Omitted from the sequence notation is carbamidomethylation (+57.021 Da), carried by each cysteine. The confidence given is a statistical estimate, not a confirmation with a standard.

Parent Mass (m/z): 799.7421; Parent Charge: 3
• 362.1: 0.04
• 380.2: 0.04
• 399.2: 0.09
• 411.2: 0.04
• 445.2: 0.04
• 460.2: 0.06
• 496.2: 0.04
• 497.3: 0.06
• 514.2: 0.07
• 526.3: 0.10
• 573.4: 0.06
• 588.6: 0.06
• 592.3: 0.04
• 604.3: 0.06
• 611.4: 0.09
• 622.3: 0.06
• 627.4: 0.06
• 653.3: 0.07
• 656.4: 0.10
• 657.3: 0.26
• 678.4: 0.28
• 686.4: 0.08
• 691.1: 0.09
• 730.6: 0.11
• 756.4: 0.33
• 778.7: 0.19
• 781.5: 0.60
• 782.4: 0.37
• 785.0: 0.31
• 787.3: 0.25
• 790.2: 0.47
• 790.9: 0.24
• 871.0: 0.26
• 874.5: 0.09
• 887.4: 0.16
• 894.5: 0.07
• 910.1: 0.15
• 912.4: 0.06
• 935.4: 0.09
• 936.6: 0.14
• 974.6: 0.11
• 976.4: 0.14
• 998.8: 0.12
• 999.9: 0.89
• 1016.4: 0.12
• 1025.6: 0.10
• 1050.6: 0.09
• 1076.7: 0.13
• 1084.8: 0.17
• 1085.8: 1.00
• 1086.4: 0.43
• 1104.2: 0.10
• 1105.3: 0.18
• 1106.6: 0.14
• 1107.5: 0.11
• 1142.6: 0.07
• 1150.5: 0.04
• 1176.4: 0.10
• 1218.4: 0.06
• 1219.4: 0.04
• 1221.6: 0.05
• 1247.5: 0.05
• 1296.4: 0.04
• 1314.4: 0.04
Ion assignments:
ion	m/z
b4	399.2
y3	411.2
b5	496.2
y4	526.3
b11^2+	611.4
y5	657.3
y6	756.4
b15^2+	871.0
y7	887.4
b8	894.5
b16^2+	936.6
y16^2+	999.9
y8	1016.4
b18^2+	1050.6
y18^2+	1085.8
y19^2+	1142.6
b10	1150.5
y9	1176.4
b11	1221.6
y10	1247.5
Possible peptides: {"IIGDPYK[Label:13C(6)15N(2)]VQQACEMVMDILR[Label:13C(6)15N(4)]": 0.99}
Molecular formula: C91[13C]12H171N21[15N]6O31S3
Theoretical neutral mass: 2396.2021 Da
Mass error: +1.0 ppm
Explained intensity: 39%
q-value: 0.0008
Species: Homo sapiens
Neutral mass: 2396.204 Da
Stretches of unproven order: G3-D4, Y6-V8, L19-R20

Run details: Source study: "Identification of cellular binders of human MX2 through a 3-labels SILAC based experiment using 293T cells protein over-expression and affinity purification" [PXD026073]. Source organism: Homo sapiens. The sample: strain: 293T; material: cell lysate; extract: streptavidin affinity purification. Digestion protease: trypsin. MS used: LTQ Orbitrap Velos. MS2 resolution: low (0.5 m/z tolerance).